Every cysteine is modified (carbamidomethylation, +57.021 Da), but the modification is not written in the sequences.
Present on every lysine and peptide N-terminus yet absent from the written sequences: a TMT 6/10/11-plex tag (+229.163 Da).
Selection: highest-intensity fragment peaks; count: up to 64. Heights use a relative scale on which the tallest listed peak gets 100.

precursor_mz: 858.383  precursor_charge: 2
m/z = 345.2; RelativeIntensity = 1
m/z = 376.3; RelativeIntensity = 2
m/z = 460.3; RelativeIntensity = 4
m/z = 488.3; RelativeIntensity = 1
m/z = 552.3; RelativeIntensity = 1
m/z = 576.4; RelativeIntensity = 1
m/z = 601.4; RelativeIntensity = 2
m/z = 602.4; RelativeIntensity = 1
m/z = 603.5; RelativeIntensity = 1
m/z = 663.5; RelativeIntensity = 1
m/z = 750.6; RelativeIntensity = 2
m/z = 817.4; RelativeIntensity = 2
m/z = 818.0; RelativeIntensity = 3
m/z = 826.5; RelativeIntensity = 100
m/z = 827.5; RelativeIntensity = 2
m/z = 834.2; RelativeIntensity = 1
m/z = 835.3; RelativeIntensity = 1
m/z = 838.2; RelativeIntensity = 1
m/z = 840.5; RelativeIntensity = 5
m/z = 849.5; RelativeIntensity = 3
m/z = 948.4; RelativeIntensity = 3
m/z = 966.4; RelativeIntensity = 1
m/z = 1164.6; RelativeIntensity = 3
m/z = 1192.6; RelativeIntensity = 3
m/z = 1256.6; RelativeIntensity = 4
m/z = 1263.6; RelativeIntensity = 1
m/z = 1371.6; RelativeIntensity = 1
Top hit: DDSTWNSEVM[+15.9949]MR
ID confidence: possible
Alternatives: DDSTWNSEVMM[+15.9949]R, possible
From protein: Sp110 nuclear body protein (SP110, Q9HB58)
Organism: Homo sapiens
Marked peaks (top candidate): 345.2 b1; 460.3 b2; 552.3 y4; 750.6 y6-18; 817.4 b5-17; 849.5 precursor-18^2; 948.4 b6; 1164.6 b8; 1256.6 y10; 1263.6 b9

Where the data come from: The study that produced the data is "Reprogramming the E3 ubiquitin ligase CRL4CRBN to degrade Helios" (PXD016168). organism=Homo sapiens. Digestion was done with trypsin. MS/MS on Orbitrap Fusion Lumos, fragmentation by CID. Expect fragment mass errors of up to 0.5 m/z.